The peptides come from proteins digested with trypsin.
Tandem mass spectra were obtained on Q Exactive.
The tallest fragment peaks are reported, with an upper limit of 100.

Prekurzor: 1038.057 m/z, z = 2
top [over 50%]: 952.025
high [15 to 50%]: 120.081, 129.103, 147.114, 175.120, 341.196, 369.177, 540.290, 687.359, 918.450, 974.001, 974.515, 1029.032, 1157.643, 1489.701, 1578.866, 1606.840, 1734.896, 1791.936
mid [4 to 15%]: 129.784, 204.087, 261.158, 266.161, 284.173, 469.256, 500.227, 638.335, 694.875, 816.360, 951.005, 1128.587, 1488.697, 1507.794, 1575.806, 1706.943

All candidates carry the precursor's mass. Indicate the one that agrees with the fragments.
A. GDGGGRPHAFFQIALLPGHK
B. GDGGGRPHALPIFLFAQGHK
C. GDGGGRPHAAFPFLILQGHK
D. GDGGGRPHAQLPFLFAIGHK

Candidate B: GDGGGRPHALPIFLFAQGHK. The matched b and y ions number 7 for A, 16 for B, 9 for C and 7 for D.

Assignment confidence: 99%
Peak labels:
y_1 147.114
y_2 284.173
y_3 341.196
y_4 469.256
y_5 540.290
y_6 687.359
y_10 1157.643
y_18++ 952.025
b_6 500.227
b_10 918.450
b_12 1128.587
b_13++ 638.335
b_14++ 694.875
b_16 1606.840
b_17 1734.896
b_18 1791.936
y_1-H2O 129.103
y_2-H2O 266.161
a_16 1578.866
precursor-H2O++ 1029.032
internal IF 261.158
Imm-F 120.081